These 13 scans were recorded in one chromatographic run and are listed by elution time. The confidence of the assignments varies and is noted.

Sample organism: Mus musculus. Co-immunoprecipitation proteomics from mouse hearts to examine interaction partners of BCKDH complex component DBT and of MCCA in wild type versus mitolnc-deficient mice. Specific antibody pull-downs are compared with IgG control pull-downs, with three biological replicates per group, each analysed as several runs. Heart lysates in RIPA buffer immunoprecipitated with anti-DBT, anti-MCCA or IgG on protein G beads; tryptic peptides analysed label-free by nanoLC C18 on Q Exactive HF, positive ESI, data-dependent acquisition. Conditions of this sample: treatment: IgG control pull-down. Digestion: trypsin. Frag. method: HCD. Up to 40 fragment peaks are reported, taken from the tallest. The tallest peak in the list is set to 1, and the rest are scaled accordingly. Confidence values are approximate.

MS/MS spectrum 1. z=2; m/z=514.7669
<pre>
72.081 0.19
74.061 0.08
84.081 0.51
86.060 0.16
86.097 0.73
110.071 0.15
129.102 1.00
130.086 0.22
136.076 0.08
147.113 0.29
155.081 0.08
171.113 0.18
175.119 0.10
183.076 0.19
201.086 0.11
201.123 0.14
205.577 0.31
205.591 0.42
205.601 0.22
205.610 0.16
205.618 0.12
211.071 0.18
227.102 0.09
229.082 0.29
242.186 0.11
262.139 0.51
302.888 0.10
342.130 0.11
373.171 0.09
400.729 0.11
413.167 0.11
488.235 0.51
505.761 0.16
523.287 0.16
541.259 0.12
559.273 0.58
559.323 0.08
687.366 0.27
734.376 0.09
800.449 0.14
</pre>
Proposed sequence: [+42.0106]-ADIKAPEDK (prob. 90%)
Fragment assignments: {"84.081": "imm(K-NH3)", "86.060": "a1", "86.097": "imm(L/I)", "129.102": "y1-H2O", "130.086": "y1-NH3", "147.113": "y1", "201.086": "a2", "211.071": "b2-H2O", "227.102": "internal PE", "229.082": "b2", "242.186": "internal IK", "262.139": "y2", "342.130": "internal PED", "373.171": "y3-H2O", "400.729": "y7++", "413.167": "internal APED", "488.235": "y4", "505.761": "p-H2O++", "523.287": "b5-H2O", "541.259": "y5-H2O", "559.273": "y5", "687.366": "y6", "800.449": "y7"}

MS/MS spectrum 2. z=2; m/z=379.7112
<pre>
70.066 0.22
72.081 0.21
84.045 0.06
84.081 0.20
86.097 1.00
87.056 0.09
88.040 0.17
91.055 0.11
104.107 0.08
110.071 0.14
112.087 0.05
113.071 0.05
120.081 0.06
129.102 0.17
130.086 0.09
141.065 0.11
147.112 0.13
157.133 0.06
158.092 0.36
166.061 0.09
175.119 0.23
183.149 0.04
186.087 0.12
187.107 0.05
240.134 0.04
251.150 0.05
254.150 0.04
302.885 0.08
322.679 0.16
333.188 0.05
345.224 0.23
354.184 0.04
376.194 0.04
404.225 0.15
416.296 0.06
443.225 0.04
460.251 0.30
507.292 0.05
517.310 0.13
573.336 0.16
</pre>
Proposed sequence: NALN[+0.9840]GIR (prob. 85%) / NAVEGLR (prob. 10%)
More than one peptide fits the precursor and some of the fragments.
Fragment assignments, assuming the first: {"86.097": "imm(L/I)", "87.056": "a1", "112.087": "imm(R-NH3)", "158.092": "a2", "175.119": "y1", "186.087": "b2", "345.224": "y3", "443.225": "y4-NH3", "460.251": "y4", "573.336": "y5"}

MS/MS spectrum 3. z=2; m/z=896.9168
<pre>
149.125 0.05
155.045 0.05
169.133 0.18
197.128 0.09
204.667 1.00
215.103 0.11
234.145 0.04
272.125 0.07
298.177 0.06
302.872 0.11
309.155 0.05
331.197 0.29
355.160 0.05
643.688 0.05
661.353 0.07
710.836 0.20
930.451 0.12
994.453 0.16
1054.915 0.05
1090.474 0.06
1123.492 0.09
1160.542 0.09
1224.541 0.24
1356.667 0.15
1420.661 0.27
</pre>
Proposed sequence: VDGTPVTQ[+0.9840]GM[+15.9949]ETTQPSK (prob. 99%)
Fragment assignments: {"169.133": "internal PV-CO", "197.128": "internal PV", "215.103": "b2", "234.145": "y2", "272.125": "b3", "298.177": "internal TPV", "331.197": "y3", "355.160": "b4-H2O", "661.353": "y6", "710.836": "y13++", "930.451": "y9-CH4SO", "994.453": "y9", "1123.492": "y10", "1160.542": "y11-CH4SO", "1224.541": "y11", "1356.667": "y13-CH4SO", "1420.661": "y13"}

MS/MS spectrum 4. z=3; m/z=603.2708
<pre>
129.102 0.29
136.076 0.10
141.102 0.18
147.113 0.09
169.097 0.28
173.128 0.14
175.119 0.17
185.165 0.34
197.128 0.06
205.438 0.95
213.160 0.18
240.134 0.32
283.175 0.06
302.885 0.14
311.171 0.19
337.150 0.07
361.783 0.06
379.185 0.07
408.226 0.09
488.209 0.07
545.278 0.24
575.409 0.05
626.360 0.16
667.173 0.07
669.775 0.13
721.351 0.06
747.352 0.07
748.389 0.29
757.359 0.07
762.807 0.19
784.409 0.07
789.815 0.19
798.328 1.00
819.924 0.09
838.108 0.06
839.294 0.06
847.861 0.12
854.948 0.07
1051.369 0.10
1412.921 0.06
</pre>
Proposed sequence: LVAGEMGQNEPDQGGQR with a sodium ion in place of a proton (+21.982 Da) (unlocalised) (prob. 40%)
Fragment assignments: {"175.119": "y1", "185.165": "a2", "213.160": "b2", "379.185": "y7++", "545.278": "y5", "669.775": "y12++", "757.359": "y7", "762.807": "y14++", "789.815": "y15-NH3++", "798.328": "y15++", "847.861": "y16++"}

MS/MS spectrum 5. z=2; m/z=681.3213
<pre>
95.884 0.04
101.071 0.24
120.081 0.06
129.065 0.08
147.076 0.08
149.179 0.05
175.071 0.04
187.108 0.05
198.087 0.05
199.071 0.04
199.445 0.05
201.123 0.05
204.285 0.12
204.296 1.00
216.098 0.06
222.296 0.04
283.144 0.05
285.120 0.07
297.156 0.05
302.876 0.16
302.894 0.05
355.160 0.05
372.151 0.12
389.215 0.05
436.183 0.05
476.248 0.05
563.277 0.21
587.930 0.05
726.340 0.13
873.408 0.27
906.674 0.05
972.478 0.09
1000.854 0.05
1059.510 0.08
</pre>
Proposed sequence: SSQSVFYSSNQK (prob. 75%)
Fragment assignments: {"101.071": "imm(Q)", "120.081": "imm(F)", "147.076": "a2", "175.071": "b2", "285.120": "b3-H2O", "355.160": "y6-NH3++", "372.151": "b4-H2O", "389.215": "y3", "476.248": "y4", "563.277": "y5", "726.340": "y6", "873.408": "y7", "972.478": "y8", "1059.510": "y9"}

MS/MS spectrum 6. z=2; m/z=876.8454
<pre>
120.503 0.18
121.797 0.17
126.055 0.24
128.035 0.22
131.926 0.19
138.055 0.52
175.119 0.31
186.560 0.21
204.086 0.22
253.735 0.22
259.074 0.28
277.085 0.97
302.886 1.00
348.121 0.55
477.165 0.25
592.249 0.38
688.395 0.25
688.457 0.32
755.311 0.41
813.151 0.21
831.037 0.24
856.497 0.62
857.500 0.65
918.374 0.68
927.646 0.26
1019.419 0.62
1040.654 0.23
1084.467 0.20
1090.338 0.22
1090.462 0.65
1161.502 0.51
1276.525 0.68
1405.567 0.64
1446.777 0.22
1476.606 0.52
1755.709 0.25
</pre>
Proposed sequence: M[+15.9949]EAEDAATYYC[+57.0215]QQ[+0.9840]R (prob. 50%) / M[+15.9949]EAEDAATYYC[+57.0215]Q[+0.9840]QR (prob. 45%)
Same sequence; the site is what is uncertain.
Fragment assignments, assuming the first: {"175.119": "y1", "259.074": "b2-H2O", "277.085": "b2", "348.121": "b3", "477.165": "b4", "592.249": "y4", "755.311": "y5", "918.374": "y6", "1019.419": "y7", "1090.462": "y8", "1161.502": "y9", "1276.525": "y10", "1405.567": "y11", "1476.606": "y12"}

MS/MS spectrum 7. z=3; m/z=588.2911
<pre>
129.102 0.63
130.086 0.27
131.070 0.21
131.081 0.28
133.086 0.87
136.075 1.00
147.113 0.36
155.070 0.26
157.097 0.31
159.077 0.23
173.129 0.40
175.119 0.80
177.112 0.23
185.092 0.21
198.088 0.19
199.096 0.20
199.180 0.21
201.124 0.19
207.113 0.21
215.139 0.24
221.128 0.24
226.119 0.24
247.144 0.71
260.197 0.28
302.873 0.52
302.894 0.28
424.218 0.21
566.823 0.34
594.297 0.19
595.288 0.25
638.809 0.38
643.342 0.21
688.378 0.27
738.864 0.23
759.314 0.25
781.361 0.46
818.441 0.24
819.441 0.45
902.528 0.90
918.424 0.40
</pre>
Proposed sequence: ASQSIGTSIHWYQQ[+0.9840]R (prob. 55%) / ASQSIGTSIHWYQ[+0.9840]QR (prob. 40%)
Same sequence; the site is what is uncertain.
Fragment assignments, assuming the first: {"131.081": "a2", "136.075": "imm(Y)", "159.077": "b2", "175.119": "y1", "595.288": "y4", "638.809": "y10++", "738.864": "y12++", "781.361": "y5", "918.424": "y6"}

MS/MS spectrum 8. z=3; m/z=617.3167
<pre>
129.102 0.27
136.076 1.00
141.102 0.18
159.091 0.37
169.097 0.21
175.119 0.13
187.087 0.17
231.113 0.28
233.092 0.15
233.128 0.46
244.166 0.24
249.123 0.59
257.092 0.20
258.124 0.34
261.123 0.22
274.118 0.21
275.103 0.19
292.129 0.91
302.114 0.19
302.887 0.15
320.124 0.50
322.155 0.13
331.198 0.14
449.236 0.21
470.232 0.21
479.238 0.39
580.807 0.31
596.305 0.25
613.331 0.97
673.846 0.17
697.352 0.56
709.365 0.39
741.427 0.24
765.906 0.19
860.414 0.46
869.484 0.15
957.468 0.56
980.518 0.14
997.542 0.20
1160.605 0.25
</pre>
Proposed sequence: [+42.0106]-NYLAWYQQKPGQSPK (prob. 70%)
Fragment assignments: {"129.102": "y1-H2O", "136.076": "imm(Y)", "159.091": "imm(W)", "244.166": "y2", "258.124": "internal AW", "292.129": "a2", "302.114": "b2-H2O", "320.124": "b2", "331.198": "y3", "580.807": "y10++", "596.305": "y6-NH3", "613.331": "y6", "673.846": "y11++", "709.365": "y12++", "741.427": "y7", "765.906": "y13++", "869.484": "y8", "980.518": "y9-NH3", "997.542": "y9", "1160.605": "y10"}

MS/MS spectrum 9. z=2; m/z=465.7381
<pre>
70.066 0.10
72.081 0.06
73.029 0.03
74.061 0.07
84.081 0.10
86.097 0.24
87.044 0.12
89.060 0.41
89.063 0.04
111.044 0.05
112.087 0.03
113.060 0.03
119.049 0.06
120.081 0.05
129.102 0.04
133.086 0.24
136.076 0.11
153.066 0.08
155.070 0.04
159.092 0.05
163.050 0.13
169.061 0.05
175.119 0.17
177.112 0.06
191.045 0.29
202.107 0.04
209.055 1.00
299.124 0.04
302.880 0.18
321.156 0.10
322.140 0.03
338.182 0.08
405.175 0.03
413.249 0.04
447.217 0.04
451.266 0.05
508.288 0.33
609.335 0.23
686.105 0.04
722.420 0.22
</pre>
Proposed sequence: EGITGLYR plus a sodium ion in place of a proton (+21.982 Da), site not determined (prob. 90%)
Fragment assignments: {"74.061": "imm(T)", "86.097": "imm(L/I)", "112.087": "imm(R-NH3)", "136.076": "imm(Y)", "175.119": "y1", "191.045": "b2-H2O", "209.055": "b2", "321.156": "y2-NH3", "322.140": "b3", "338.182": "y2", "405.175": "b4-H2O", "451.266": "y3", "508.288": "y4", "609.335": "y5", "722.420": "y6"}

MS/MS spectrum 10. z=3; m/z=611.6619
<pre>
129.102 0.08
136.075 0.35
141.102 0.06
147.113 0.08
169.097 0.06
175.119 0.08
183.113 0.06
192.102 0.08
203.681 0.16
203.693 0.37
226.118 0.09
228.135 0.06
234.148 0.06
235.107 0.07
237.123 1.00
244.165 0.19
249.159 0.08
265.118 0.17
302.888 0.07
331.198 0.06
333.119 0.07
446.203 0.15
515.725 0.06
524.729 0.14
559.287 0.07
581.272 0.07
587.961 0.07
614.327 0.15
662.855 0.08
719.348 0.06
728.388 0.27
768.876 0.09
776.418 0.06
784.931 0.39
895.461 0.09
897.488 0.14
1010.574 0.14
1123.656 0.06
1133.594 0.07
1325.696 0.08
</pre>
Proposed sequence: TYLNW[+31.9898]LLQRPGQSPK (prob. 90%)
Fragment assignments: {"129.102": "y1-H2O", "136.075": "imm(Y)", "147.113": "y1", "228.135": "internal LN", "237.123": "a2", "244.165": "y2", "265.118": "b2", "331.198": "y3", "333.119": "internal NW[+31.9898]", "446.203": "internal LNW[+31.9898]", "559.287": "internal LNW[+31.9898]L", "662.855": "y11-NH3++", "728.388": "y12++", "776.418": "y13-NH3++", "784.931": "y13++", "897.488": "y8", "1010.574": "y9", "1123.656": "y10"}

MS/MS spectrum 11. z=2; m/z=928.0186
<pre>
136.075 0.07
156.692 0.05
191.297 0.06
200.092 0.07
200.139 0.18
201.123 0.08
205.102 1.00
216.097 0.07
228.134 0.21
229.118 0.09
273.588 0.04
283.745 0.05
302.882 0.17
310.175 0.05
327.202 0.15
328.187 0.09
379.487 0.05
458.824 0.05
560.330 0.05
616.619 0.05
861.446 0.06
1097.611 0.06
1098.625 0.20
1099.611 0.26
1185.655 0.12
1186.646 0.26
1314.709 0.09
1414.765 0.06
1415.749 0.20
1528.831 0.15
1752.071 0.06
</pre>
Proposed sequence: NIVLTQ[+0.9840]SPASLAVSLGQR (prob. 45%) / NIVLTQSPASLAVSLGQ[+0.9840]R (prob. 35%)
Same sequence; the site is what is uncertain.
Fragment assignments, assuming the first: {"200.139": "a2", "228.134": "b2", "310.175": "b3-NH3", "327.202": "b3", "1098.625": "y11", "1185.655": "y12", "1314.709": "y13", "1415.749": "y14", "1528.831": "y15"}

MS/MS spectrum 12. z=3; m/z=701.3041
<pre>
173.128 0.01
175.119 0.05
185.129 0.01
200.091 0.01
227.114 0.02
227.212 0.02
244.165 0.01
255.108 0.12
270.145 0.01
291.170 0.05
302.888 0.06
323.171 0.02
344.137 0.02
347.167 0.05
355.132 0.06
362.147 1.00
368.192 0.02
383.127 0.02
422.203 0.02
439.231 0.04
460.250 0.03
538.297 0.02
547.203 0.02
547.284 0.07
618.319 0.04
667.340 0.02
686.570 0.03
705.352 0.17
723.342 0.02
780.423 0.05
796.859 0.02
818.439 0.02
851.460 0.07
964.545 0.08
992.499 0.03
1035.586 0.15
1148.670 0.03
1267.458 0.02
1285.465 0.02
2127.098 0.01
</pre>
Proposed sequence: C[+57.0215]EIQM[+15.9949]TQSPSSMSASLGDR picked at isotope +1 (prob. 55%) / C[+57.0215]EIQMTQSPSSM[+15.9949]SASLGDR picked at isotope +1 (prob. 25%)
Same sequence; the site is what is uncertain.
Fragment assignments, assuming the first: {"175.119": "y1", "347.167": "y3", "460.250": "y4", "547.284": "y5", "618.319": "y6", "705.352": "y7"}

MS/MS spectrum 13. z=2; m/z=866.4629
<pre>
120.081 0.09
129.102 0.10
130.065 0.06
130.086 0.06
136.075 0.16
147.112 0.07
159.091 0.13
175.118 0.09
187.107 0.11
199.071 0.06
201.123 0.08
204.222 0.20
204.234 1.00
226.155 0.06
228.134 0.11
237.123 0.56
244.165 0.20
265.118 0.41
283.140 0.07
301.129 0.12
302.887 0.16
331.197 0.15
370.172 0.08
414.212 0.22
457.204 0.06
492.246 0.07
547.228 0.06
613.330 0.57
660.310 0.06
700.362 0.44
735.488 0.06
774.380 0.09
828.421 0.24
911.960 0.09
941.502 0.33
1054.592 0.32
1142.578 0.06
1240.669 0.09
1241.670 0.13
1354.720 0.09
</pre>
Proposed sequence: TYLNWLLQSPGQSPK (prob. 75%)
Fragment assignments: {"129.102": "y1-H2O", "130.086": "y1-NH3", "136.075": "imm(Y)", "147.112": "y1", "159.091": "imm(W)", "226.155": "y2-H2O", "228.134": "internal LN", "237.123": "a2", "244.165": "y2", "265.118": "b2", "283.140": "internal PGQ", "301.129": "internal NW", "331.197": "y3", "370.172": "internal QSPG", "414.212": "internal LNW", "492.246": "b4", "613.330": "y6", "660.310": "b5-H2O", "700.362": "y7", "774.380": "b6-NH3", "828.421": "y8", "941.502": "y9", "1054.592": "y10", "1240.669": "y11", "1241.670": "y11 M+1", "1354.720": "y12"}